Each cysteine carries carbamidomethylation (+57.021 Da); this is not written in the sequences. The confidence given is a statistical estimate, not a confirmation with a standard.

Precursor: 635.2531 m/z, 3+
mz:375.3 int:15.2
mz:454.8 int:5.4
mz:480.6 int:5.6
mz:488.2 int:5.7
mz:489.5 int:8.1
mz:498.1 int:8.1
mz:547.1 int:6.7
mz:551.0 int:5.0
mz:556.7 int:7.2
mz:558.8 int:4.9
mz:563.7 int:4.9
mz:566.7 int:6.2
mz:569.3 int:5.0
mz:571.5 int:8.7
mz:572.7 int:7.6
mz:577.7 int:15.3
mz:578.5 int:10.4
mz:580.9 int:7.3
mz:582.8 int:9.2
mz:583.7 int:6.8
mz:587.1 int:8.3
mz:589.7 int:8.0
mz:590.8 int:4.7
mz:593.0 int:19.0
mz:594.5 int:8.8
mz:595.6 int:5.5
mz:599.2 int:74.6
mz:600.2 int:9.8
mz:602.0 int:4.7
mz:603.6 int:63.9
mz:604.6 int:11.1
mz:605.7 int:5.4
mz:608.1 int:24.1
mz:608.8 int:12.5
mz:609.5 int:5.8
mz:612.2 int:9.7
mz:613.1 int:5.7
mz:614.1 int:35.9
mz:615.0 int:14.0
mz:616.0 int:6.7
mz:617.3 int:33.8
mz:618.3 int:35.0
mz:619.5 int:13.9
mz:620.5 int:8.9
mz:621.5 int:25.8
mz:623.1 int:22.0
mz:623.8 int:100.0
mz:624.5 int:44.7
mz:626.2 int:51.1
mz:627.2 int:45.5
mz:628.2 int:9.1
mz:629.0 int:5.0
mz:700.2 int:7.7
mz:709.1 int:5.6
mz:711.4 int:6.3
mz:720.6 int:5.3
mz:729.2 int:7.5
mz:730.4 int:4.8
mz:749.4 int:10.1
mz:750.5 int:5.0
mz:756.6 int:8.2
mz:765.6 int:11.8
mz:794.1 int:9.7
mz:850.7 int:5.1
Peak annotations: none made
Call: unassigned

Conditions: Source species: Homo sapiens. The sample: strain: BT474; material: isolated integrin-associated adhesion complexes. The instrument in this experiment was LTQ FT. The fragment scans are low resolution (about ±0.5 m/z).